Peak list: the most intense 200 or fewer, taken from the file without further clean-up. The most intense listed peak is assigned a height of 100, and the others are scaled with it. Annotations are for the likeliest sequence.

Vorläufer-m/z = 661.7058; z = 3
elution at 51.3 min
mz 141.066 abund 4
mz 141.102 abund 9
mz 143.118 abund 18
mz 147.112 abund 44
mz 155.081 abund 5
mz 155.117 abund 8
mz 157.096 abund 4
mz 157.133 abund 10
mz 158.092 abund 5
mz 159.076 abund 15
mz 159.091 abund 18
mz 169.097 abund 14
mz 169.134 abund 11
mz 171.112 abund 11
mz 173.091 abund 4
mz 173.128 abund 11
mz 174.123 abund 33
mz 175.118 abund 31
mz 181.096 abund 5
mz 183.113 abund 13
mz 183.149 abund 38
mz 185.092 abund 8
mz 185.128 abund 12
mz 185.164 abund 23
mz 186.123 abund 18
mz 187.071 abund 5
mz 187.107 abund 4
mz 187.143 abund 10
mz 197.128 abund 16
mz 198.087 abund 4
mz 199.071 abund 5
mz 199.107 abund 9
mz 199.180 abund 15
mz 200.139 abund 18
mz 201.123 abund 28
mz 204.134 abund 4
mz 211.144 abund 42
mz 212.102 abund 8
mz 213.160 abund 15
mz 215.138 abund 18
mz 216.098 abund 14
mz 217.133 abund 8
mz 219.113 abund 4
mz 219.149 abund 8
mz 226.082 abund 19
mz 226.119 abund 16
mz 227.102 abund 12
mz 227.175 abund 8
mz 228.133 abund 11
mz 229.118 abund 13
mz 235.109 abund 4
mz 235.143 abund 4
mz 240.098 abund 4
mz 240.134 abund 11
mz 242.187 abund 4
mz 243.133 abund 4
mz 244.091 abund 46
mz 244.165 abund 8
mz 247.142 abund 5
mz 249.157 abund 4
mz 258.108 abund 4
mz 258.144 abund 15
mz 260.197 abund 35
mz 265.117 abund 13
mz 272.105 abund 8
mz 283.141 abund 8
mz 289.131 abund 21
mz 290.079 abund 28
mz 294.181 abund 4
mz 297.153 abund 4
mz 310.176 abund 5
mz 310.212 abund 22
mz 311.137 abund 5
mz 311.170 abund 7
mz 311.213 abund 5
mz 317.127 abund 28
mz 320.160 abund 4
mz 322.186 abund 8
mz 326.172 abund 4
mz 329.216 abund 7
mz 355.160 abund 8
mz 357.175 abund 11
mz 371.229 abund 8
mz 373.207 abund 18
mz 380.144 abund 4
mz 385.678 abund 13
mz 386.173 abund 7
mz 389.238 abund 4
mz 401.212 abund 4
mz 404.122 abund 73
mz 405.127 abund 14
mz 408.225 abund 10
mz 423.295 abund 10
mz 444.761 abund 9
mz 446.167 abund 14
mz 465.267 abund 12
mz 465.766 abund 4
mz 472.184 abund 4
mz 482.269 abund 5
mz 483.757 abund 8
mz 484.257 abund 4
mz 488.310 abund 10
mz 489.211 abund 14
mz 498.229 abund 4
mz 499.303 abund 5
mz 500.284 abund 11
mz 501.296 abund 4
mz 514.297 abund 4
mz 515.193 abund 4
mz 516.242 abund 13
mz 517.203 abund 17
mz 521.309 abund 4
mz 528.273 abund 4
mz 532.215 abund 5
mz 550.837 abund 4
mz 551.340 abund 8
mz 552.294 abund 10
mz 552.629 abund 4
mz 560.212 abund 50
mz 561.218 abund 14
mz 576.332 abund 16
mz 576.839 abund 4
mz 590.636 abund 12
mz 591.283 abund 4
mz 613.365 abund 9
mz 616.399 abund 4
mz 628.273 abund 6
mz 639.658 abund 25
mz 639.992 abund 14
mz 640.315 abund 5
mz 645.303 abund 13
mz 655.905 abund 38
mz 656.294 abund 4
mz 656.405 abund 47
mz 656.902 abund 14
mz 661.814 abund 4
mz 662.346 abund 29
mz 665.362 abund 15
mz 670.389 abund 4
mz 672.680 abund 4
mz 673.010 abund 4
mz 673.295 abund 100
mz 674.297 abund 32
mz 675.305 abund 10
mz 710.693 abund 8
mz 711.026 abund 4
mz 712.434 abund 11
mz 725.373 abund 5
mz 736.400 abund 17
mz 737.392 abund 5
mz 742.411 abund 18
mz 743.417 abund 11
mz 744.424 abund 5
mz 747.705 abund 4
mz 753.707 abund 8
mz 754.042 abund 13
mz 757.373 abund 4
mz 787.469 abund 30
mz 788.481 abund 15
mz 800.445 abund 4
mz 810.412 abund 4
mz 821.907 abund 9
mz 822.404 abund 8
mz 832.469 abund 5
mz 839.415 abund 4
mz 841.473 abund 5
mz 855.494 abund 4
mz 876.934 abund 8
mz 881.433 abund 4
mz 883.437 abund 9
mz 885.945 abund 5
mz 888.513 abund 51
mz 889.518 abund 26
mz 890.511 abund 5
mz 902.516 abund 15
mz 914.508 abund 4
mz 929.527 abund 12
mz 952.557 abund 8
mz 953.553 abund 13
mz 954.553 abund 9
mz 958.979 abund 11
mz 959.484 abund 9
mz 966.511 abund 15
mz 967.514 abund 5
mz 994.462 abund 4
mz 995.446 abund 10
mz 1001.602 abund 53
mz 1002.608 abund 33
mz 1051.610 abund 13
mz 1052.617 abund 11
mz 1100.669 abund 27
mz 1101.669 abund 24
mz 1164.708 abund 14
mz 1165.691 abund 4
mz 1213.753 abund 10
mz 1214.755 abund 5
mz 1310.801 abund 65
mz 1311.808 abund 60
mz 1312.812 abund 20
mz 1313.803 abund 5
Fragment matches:
- 147.112: y1
- 157.096: b1
- 242.187: y2-18
- 260.197: y2
- 289.131: a2
- 310.212: internal-PIV
- 311.213: internal-PIV 13C
- 317.127: b2
- 357.175: internal-ENI
- 371.229: y3-18
- 389.238: y3
- 401.212: internal-TGNK
- 404.122: internal-C[+57.0215]EN
- 405.127: internal-C[+57.0215]EN 13C
- 423.295: internal-IPIV
- 444.761: y8^2
- 446.167: b3
- 488.310: y4
- 501.296: y9^2
- 517.203: internal-C[+57.0215]ENI
- 532.215: a4
- 550.837: y10^2
- 560.212: b4
- 561.218: b4 13C
- 616.399: y5
- 645.303: a5
- 655.905: y12^2
- 656.405: y12^2 13C
- 656.902: y12^2 13C2
- 673.295: b5
- 674.297: b5 13C
- 675.305: b5 13C2
- 787.469: y7
- 883.437: b7
- 888.513: y8
- 889.518: y8 13C
- 1001.602: y9
- 1002.608: y9 13C
- 1100.669: y10
- 1101.669: y10 13C
- 1213.753: y11
- 1214.755: y11 13C
- 1310.801: y12
- 1311.808: y12 13C
- 1312.812: y12 13C2
Best match: [+57.0215]-VC[+57.0215]ENIPIVLTGNKVEIK (highly likely, 90%)
Molecular formula: C87H151N23O27S
Calculated mass: 1982.0870 Da
Source protein: GTP-binding nuclear protein (PTTT1_LOCUS23564, A0A8J9X2M1)
Species: Phaeodactylum tricornutum

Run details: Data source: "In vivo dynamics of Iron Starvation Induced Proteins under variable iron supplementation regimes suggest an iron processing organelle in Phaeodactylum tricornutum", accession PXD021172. The sample analysed here came from Phaeodactylum tricornutum. The sample: material: cells. Digestion: trypsin. Instrument of acquisition: Q Exactive Plus.